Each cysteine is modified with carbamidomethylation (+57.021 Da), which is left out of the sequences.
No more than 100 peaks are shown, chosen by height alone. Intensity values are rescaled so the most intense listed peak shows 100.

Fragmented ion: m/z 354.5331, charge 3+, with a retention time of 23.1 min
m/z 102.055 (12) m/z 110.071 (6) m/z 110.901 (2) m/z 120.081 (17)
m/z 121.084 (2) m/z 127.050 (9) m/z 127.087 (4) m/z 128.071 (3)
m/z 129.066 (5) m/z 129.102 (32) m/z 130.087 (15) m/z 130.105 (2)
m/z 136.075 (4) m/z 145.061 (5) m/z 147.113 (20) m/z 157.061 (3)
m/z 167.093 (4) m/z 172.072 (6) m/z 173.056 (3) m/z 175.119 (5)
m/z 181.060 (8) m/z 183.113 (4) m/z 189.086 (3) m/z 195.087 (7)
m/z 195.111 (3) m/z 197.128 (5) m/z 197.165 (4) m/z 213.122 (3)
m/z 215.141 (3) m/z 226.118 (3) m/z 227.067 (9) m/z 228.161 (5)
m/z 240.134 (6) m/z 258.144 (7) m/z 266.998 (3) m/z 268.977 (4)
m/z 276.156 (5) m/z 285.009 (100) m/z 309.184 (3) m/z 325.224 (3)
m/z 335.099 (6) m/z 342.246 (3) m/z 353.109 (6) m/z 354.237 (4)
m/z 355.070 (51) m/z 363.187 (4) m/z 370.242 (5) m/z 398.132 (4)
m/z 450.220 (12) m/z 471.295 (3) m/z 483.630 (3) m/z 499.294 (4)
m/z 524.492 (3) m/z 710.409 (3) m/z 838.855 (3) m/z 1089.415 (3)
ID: KLGAEISSEK (very high)
Modified residues: none
Calculated monoisotopic mass: 1060.5764 Da
Precursor error: +1.0 ppm
Backbone bonds with an ion: 6 of 9
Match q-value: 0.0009
Protein's organism: Drosophila melanogaster
Fragment ions: 102.055: imm. E | 129.102: y1-H2O | 130.087: y1-NH3 | 130.105: y1-H2O M+1 | 147.113: y1 | 258.144: y2-H2O | 276.156: y2 | 363.187: y3 | 370.242: b4 | 450.220: y4 | 471.295: a5 | 499.294: b5

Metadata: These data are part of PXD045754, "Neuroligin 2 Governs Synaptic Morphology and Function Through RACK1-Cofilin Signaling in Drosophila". Derived from Drosophila melanogaster. Sample details: extract: affinity pull-down. Digested with trypsin. The peptide ions were fragmented by HCD; the mass spectrometer was Q Exactive.